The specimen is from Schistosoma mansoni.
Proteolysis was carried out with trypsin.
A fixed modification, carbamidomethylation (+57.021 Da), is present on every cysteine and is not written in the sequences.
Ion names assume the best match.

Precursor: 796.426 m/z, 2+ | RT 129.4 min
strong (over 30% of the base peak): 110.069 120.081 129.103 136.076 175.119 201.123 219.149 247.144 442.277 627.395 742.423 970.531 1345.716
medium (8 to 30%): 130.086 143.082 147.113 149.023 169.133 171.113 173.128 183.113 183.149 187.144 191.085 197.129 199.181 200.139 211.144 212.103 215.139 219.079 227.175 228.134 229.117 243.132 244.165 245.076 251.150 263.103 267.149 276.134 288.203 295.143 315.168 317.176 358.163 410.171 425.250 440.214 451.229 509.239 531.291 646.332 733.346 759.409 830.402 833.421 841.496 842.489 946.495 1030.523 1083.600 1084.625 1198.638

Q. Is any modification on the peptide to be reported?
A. None to report.

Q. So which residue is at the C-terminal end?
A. Arginine, symbol R.

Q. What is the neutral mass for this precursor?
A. 1590.837 Da = 2 × (m/z − 1.00728).

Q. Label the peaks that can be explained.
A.
175.119  y1 +R
442.277  y4 +PLG
627.395  y6 +GK
742.423  y7 +D
841.496  y8 +V
970.531  y9 +E
1083.600  y10 +I
1198.638  y11 +D
1345.716  y12 +F
247.144  b2 +VF
509.239  b4 +FD
425.250  y4-NH3
733.346  b6-H2O
219.149  a2
171.113  internal-LG
183.149  internal-PL-CO
201.123  internal-DI-CO
211.144  internal-PL
215.139  internal-IE-CO
229.117  internal-DI
243.132  internal-IE
263.103  internal-FD
267.149  internal-FF-CO
295.143  internal-FF
358.163  internal-DIE
410.171  internal-FFD
120.081  imm(F)

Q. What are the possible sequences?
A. VFFDIEVDGKPLGR [secure, 99%]